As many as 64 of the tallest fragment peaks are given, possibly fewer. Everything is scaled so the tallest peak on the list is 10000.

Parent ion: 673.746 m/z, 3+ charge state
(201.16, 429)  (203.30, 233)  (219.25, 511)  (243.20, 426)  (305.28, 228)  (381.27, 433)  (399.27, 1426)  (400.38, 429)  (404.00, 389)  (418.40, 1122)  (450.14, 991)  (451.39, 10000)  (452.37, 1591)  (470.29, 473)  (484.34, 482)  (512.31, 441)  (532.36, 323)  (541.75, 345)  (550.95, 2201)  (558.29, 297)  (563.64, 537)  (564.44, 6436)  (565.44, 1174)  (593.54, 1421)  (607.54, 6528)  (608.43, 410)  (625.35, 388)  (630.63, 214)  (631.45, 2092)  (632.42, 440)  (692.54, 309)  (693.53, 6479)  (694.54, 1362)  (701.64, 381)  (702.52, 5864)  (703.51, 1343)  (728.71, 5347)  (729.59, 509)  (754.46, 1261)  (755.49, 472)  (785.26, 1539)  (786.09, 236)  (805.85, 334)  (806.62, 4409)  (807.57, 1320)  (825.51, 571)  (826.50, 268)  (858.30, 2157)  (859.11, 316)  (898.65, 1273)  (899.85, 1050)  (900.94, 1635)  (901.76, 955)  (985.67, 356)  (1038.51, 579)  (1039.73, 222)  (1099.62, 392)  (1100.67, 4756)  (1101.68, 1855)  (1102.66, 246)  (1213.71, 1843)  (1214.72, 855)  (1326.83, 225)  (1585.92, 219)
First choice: [iTRAQ8plex]-LNVAPVSDIIEIK[iTRAQ8plex] (confidence 0.99)
Share of listed intensity explained: 78%
From protein: Electron transfer flavoprotein subunit alpha, mitochondrial (Etfa, P13803)
Location: 127-139
Neutral mass: 2018.216 Da
Residues the ladder does not order: P5-V6
Fragment annotation:
451.39 → y1
564.44 → y2
693.53 → y3
806.62 → y4
404.00 → y4++
418.40 → b1
532.36 → b2
631.45 → b3
702.52 → b4
898.65 → b6
450.14 → b6++
985.67 → b7
1100.67 → b8
550.95 → b8++
1213.71 → b9
607.54 → b9++
1326.83 → b10
728.71 → b11++
785.26 → b12++
484.34 → b7-H2O++
452.37 → y1 isotope
565.44 → y2 isotope
632.42 → b3 isotope
694.54 → y3 isotope
703.51 → b4 isotope
807.57 → y4 isotope
1101.68 → b8 isotope
1214.72 → b9 isotope

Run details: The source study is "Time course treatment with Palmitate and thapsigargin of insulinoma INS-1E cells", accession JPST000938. Species: Rattus rattus. Experimental condition: material: INS-1E insulinoma cells; strain: INS-1E. The digest was prepared with trypsin. Mass spectrometer LTQ Orbitrap Velos, fragmentation CID. Low-resolution MS/MS; allow 0.5 m/z on fragment masses.